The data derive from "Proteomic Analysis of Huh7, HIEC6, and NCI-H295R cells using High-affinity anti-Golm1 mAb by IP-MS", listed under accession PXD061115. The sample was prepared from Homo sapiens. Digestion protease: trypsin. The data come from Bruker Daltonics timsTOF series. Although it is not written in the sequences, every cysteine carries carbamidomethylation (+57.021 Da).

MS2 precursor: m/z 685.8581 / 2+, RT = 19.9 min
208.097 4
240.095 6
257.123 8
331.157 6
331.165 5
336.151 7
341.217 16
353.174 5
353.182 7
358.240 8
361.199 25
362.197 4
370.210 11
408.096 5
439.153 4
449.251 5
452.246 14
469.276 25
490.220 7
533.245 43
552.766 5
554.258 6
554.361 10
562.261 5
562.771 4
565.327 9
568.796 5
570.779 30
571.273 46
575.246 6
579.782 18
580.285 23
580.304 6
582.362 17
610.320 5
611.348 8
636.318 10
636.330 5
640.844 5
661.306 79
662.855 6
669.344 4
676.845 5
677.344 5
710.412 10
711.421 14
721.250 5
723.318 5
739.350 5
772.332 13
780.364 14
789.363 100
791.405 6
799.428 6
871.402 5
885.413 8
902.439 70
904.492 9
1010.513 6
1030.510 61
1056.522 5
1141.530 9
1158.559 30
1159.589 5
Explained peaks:
- 361.199: y2
- 533.245: y4
- 661.306: y5
- 331.157: y5^2
- 789.363: y6
- 902.439: y7
- 1030.510: y8
- 1158.559: y9
- 579.782: y9^2
- 636.330: y10^2
- 341.217: b3
- 469.276: b4
- 582.362: b5
- 710.412: b6
- 1010.513: b9
- 772.332: y6-17
- 885.413: y7-17
- 1141.530: y9-17
- 570.779: y9-18^2
- 571.273: y9-17^2
- 452.246: b4-17
- 565.327: b5-17
- 554.361: a5
- 676.845: precursor-18^2
- 677.344: precursor-17^2
- 257.123: internal QQ
- 370.210: internal LQQ
- 580.285: y9^2 M+1
Proposed peptides:
1. VLQQLQQGDWR | confident
Modifications: none; Molecular formula: C60H95N19O18; Precursor mass error: -6.3 ppm; Matched intensity: 76%; Observed mass: 1369.702 Da; Order taken from the database: G8-D9, W10-R11